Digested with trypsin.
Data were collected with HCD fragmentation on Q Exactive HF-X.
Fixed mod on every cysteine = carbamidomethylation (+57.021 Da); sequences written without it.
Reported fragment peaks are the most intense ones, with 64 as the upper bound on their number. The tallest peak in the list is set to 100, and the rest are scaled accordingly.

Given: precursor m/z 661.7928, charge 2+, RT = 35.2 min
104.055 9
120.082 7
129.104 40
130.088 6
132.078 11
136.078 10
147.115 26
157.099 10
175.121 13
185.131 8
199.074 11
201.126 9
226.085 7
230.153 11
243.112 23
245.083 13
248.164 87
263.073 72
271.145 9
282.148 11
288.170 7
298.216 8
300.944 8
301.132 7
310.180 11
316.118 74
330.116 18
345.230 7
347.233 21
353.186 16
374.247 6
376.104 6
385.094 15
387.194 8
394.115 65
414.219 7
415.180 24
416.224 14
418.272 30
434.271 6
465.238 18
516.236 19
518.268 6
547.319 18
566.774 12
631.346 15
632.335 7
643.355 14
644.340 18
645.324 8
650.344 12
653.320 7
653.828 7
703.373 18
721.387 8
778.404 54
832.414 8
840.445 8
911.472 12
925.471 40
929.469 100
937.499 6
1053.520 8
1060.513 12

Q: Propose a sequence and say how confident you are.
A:
1) M[+15.9949]DMPEAEENLK (0.99)

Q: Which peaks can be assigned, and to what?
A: {"Imm-M": 104.055, "y1-H2O+": 129.104, "y1-NH3+": 130.088, "y1+": 147.115, "b2-CH4SO+": 199.074, "b2+": 263.073, "b3-CH4SO+": 330.116, "y3+": 374.247, "b3-H2O+": 376.104, "b3+": 394.115, "y8++": 465.238, "y5+": 632.335, "y6+": 703.373, "y7+": 832.414, "y8+": 929.469, "y9+": 1060.513}
Probable co-eluting peptide: GVNQFGATDTSVK (2+), giving b2+ 157.099, b3+ 271.145, y6+ 650.344, y7+ 721.387, y8+ 778.404, y9+ 925.471